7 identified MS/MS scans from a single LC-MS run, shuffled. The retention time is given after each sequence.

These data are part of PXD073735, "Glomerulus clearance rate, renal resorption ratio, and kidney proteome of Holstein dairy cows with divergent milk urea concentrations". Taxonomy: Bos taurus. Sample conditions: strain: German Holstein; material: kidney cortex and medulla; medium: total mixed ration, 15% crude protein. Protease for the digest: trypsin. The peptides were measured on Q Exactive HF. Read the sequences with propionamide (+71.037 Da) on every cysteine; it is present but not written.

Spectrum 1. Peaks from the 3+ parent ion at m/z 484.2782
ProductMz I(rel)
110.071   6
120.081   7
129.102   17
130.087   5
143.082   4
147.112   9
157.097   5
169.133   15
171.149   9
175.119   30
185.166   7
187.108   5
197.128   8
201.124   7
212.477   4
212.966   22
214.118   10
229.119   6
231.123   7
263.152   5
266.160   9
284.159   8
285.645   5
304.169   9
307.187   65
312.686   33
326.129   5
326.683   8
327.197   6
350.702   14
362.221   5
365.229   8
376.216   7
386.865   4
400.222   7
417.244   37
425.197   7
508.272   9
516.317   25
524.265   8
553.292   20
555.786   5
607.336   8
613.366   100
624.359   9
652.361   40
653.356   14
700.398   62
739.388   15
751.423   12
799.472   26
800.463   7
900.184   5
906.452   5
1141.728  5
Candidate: KHGMVVVSPVLER - 99%
Assignments: y5 (613.366) | y5^2 (307.187) | y6 (700.398) | b6 (652.361) | y3 (417.244) | y1 (175.119) | y7 (799.472) | y4 (516.317) | b5 (553.292) | int(PV-CO) (169.133) | y12-NH3^2 (653.356) | y6^2 (350.702) | b7 (751.423) | b2 (266.160) | int(PV) (197.128) | int(VSP) (284.159) | b6^2 (326.683) | int(HGMV) (425.197) | y3-NH3 (400.222) | b7^2 (376.216) | imm H (110.071) | int(VS) (187.108) | int(HGM) (326.129)
tR = 53.9 min

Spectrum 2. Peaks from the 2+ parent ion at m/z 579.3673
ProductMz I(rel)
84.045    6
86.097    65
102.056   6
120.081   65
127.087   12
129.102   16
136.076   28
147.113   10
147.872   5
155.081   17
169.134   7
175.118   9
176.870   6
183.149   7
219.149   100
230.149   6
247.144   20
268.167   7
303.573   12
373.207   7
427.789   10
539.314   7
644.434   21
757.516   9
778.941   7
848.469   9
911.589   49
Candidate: FVGPLGTIIIK - 99%
Assignments: a2 (219.149) | imm F (120.081) | imm L/I (86.097) | y9 (911.589) | y6 (644.434) | b2 (247.144) | int(GP) (155.081) | y1-H2O (129.102) | int(GP-CO) (127.087) | y8^2 (427.789) | y1 (147.113) | y7 (757.516) | int(GPL) (268.167)
tR = 76.8 min

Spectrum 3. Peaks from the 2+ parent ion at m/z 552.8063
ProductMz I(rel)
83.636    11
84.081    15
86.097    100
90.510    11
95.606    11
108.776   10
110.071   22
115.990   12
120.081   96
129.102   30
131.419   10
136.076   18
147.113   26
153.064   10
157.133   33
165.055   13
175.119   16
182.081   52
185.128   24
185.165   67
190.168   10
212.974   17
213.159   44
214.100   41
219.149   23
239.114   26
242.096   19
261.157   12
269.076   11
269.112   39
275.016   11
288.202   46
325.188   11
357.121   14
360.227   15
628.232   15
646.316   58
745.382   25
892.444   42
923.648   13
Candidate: VLFVGEGDIR - 99%
Assignments: imm L/I (86.097) | imm F (120.081) | a2 (185.165) | y6 (646.316) | y2 (288.202) | b2 (213.159) | y8 (892.444) | y7 (745.382) | y1 (175.119) | b3 (360.227) | int(LF) (261.157)
tR = 58.0 min

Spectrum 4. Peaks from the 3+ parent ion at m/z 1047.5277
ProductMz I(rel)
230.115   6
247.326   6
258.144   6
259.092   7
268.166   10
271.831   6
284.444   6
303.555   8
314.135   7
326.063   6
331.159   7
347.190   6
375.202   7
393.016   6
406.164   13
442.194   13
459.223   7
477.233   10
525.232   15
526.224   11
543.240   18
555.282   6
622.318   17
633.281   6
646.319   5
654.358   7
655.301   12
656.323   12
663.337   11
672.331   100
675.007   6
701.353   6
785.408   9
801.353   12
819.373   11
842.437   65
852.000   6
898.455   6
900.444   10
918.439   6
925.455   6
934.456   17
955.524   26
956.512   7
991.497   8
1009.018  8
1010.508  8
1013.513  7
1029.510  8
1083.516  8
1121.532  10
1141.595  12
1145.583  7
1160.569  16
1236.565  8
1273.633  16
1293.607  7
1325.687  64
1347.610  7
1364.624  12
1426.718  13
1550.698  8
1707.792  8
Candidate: EEFVQWVELLPDTQTPSWLGLPNNAEK - 99%
Assignments: y6 (672.331) | y8 (842.437) | y12 (1325.687) | y9 (955.524) | int(PDTQT) (543.240) | y17^2 (934.456) | b9 (1160.569) | b10 (1273.633) | int(PDTQ) (442.194) | y13 (1426.718) | b3 (406.164) | b6-H2O (801.353) | y10 (1141.595) | y6-NH3 (655.301) | y12^2 (663.337) | int(PNNAE) (526.224) | b6 (819.373) | int(GLP) (268.166) | y7 (785.408) | int(FVQ) (375.202) | int(PDT) (314.135) | int(PSWLGL) (654.358) | b2 (259.092) | int(TQT) (331.159) | y17-H2O^2 (925.455) | y3 (347.190) | int(TQ) (230.115) | b7 (918.439) | b5 (633.281) | y2-H2O (258.144)
tR = 85.6 min

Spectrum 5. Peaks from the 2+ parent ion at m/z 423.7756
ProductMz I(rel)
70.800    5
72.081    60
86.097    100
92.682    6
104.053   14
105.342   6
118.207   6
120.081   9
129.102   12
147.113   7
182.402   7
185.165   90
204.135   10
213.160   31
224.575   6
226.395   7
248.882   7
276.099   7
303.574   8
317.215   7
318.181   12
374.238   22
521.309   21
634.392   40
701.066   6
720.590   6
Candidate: VIIFGLGK - 98%
Assignments: imm L/I (86.097) | a2 (185.165) | imm V (72.081) | y6 (634.392) | b2 (213.160) | y4 (374.238) | y5 (521.309) | int(IFG) (318.181) | y1-H2O (129.102) | y2 (204.135) | imm F (120.081) | y3 (317.215) | y1 (147.113)
tR = 65.5 min

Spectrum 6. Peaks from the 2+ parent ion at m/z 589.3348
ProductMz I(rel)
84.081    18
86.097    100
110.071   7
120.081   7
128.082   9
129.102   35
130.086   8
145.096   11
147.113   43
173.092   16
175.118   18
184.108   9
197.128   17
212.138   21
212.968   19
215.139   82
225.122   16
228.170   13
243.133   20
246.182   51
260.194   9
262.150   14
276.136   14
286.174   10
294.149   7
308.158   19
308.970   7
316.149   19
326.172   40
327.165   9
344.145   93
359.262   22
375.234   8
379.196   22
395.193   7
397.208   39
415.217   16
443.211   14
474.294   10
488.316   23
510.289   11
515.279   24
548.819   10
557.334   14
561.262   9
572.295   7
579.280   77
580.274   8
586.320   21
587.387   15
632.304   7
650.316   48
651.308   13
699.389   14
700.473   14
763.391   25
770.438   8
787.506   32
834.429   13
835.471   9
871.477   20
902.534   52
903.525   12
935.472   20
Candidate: M(+15.99)KDSLVLLSR - 99%
Assignments: imm L/I (86.097) | y8 (902.534) | y7 (787.506) | y4 (488.316) | b2-CH4SO (212.138) | int(DSL) (316.149) | y1 (175.118) | imm K-NH3 (84.081) | int(DSLV) (415.217) | y5 (587.387) | y6 (700.473) | b2 (276.136) | y2 (262.150) | p-CH4SO^2 (557.334) | b3-CH4SO (327.165) | y3 (375.234)
tR = 44.5 min

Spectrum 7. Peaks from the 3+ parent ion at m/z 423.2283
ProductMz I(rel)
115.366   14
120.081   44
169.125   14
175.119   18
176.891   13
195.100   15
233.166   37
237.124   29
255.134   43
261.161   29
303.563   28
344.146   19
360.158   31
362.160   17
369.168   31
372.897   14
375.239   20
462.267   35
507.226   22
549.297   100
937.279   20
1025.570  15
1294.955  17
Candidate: FIMDLVSSLSR - 99%
Assignments: y5 (549.297) | imm F (120.081) | a2 (233.166) | y4 (462.267) | int(IMD) (360.158) | b2 (261.161) | b4 (507.226) | y3 (375.239) | y1 (175.119)
tR = 82.0 min